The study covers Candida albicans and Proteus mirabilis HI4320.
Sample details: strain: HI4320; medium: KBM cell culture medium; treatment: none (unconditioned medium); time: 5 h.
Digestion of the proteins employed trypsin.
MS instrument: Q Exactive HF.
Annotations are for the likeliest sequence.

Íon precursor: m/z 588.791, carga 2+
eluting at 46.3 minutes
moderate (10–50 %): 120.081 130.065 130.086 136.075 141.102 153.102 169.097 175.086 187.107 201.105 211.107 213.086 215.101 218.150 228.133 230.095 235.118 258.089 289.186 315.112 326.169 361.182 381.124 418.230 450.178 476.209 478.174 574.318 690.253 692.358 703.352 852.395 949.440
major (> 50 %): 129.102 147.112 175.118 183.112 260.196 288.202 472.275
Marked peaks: y1 +K (147.112), y2 +L (260.196), y4 +PD (472.275), y6 +GY (692.358), y7 +C(+57.02) (852.395), y8 +P (949.440), b2 +IN (228.133), y1-H2O (129.102), y1-NH3 (130.086), b2-NH3 (211.107), PC(+57.02)G internal (315.112), PDL internal (326.169), C(+57.02)GY internal (381.124), PC(+57.02)GY internal (478.174), PC(+57.02)GYPD internal (690.253), imm(Y) (136.075)
Leading candidate: INPC(+57.02)GYPDLK
Assignment confidence: 99%
Theoretical neutral mass: 1175.5645 Da
Order taken from the database: I1-N2, G5-Y6, P7-D8